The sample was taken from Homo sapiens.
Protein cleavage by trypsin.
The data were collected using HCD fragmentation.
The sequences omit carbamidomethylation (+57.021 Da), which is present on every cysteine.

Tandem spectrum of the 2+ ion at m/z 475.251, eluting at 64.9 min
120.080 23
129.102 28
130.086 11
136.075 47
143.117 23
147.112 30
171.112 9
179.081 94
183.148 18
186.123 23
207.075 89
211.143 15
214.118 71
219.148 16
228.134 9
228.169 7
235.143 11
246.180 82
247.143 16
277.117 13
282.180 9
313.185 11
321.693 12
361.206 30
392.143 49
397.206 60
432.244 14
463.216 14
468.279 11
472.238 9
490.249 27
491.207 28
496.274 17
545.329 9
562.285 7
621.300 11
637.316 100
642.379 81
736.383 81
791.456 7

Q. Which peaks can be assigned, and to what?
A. 147.112 -> y1 +K | 246.180 -> y2 +V | 361.206 -> y3 +D | 490.249 -> y4 +E | 637.316 -> y5 +F | 736.383 -> y6 +V | 214.118 -> b2 +(+43.01)-GI | 313.185 -> b3 +V | 129.102 -> y1-18 | 130.086 -> y1-17 | 228.169 -> y2-18 | 472.238 -> y4-18 | 186.123 -> a2 | 219.148 -> VF-28 internal | 247.143 -> VF internal | 277.117 -> FE internal | 392.143 -> FED internal | 120.080 -> immonium F

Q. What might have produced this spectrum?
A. {"(+43.01)-GIVFEDVK": "99%"}

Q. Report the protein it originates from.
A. Medium-chain specific acyl-CoA dehydrogenase, mitochondrial (ACADM, P11310), residues 249 to 256.